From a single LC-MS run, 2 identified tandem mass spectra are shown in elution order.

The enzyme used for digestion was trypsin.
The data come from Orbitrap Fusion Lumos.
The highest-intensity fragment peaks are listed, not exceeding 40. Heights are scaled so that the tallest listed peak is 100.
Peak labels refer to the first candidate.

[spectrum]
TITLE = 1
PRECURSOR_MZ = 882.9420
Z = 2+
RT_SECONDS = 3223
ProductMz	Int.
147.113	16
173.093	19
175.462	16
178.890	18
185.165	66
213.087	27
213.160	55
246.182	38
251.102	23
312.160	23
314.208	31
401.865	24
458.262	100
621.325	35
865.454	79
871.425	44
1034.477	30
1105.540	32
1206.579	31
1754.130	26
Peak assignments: y1 at 147.113, y2 at 246.182, y4 at 458.262, y5 at 621.325, y7 at 871.425, y8 at 1034.477, y10 at 1206.579, b2 at 213.160, b3 at 314.208, a2 at 185.165, int(TA) at 173.093, int(PD) at 213.087, int(YS) at 251.102
Best match: VLTASSTAYSYYPDVK (almost certain, 99%)
Modified residues: none | Monoisotopic mass: 1763.8618 Da | Share of listed intensity explained: 70% | Stretches of unproven order: V1-L2, A4-S6, T7-A8, S10-Y11, P13-D14

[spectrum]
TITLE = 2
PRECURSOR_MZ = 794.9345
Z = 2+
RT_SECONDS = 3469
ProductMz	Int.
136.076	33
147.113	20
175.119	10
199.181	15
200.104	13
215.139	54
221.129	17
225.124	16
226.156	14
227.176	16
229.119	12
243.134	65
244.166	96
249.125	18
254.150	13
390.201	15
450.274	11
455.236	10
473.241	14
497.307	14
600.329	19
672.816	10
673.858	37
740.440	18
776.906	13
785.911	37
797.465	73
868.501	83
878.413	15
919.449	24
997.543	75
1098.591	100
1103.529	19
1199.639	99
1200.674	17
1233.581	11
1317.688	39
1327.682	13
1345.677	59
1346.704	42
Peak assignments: y1 at 147.113, y2 at 244.166, y5 at 497.307, y7 at 740.440, y8 at 797.465, y9 at 868.501, y10 at 997.543, y11 at 1098.591, y12 at 1199.639, y12(2+) at 600.329, y13 at 1346.704, y13(2+) at 673.858, b2 at 243.134, b3 at 390.201, b13 at 1345.677, y2-18 at 226.156, b2-18 at 225.124, b4-18 at 473.241, a2 at 215.139, a13 at 1317.688, precursor-18(2+) at 785.911, int(FT-28) at 221.129, int(FT) at 249.125, int(PGV) at 254.150
Best match: Q(+0.98)LFTTEAGSRPGVPK (highly likely, 90%)
Modified residues: deamidation on Q1 | Monoisotopic mass: 1587.8257 Da | Share of listed intensity explained: 81% | Stretches of unproven order: Q1-L2, S9-R10, P11-V13